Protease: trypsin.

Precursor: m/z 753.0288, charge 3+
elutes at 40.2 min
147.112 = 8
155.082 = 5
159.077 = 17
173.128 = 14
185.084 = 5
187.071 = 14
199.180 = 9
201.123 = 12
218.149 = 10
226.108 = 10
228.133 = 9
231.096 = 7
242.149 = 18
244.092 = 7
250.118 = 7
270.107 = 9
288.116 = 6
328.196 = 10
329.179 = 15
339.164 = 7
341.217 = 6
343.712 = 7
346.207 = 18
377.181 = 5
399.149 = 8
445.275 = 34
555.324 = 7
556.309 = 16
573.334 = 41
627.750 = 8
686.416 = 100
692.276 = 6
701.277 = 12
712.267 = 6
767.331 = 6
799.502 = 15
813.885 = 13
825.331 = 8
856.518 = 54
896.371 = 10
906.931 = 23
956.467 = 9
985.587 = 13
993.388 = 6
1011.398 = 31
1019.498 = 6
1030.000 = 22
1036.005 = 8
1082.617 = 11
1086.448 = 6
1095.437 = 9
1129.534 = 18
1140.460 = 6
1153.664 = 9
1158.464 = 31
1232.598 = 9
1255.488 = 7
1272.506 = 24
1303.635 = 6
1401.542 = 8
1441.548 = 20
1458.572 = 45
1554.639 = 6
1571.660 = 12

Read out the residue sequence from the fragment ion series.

For precursor m/z 753.0288 and charge 3+: neutral mass 2256.065 Da.

y ladder, read from the C-terminal end, beginning with water plus a proton (19.018):
y1 147.112: +128.094 = K
y2 218.149: +71.037 = A
y3 346.207: +128.058 = Q
y4 445.275: +99.068 = V
y5 573.334: +128.059 = Q
y6 686.416: +113.082 = L/I
y7 799.502: +113.086 = L/I
y8 856.518: +57.016 = G
From the final y ion to the whole peptide (MH+): 1400.55 = a gap (residues unknown)

Reading the b ions from the N-terminus, with a proton (1.007) as the start:
b 187.071: +186.064 = a gap consistent with W, or A + D, or E + G
b 288.116: +101.045 = T
b 767.331: +479.215 = a gap (residues unknown)
b 896.371: +129.040 = E
b 1011.398: +115.027 = D
b 1158.464: +147.066 = F
b 1272.506: +114.042 = N
b 1401.542: +129.036 = E
b 1458.572: +57.030 = G
b 1571.660: +113.088 = L/I

Sequence with mass gaps: (186.064 Da)T(479.215 Da)EDFNEGLLQVQAK. Each L may be isoleucine.

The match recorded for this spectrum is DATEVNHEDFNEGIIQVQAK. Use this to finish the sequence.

DA accounts for the 186.064 gap (calc. 186.064).
EVNH accounts for the 479.215 gap (calc. 479.213).
Total: 2256.066 Da calculated, 2256.065 Da from the precursor.

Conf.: 99%
Labelled peaks: y1 = 147.112, y2 = 218.149, y3 = 346.207, y4 = 445.275, y5 = 573.334, y6 = 686.416, y6(2+) = 343.712, y7 = 799.502, y8 = 856.518, y18(2+) = 1036.005, b2 = 187.071, b3 = 288.116, b7 = 767.331, b8 = 896.371, b9 = 1011.398, b10 = 1158.464, b11 = 1272.506, b12 = 1401.542, b12(2+) = 701.277, b13 = 1458.572, b14 = 1571.660, y2-NH3 = 201.123, y3-H2O = 328.196, y3-NH3 = 329.179, y5-NH3 = 556.309, b3-H2O = 270.107, b4-H2O = 399.149, b9-H2O = 993.388, b10-H2O = 1140.460, b11-NH3 = 1255.488, b11-H2O(2+) = 627.750, b12-H2O(2+) = 692.276, b13-NH3 = 1441.548, b14-NH3 = 1554.639, a2 = 159.077, internal QV = 228.133, internal TE = 231.096, internal IQ = 242.149, internal NE = 244.092, internal IQV = 341.217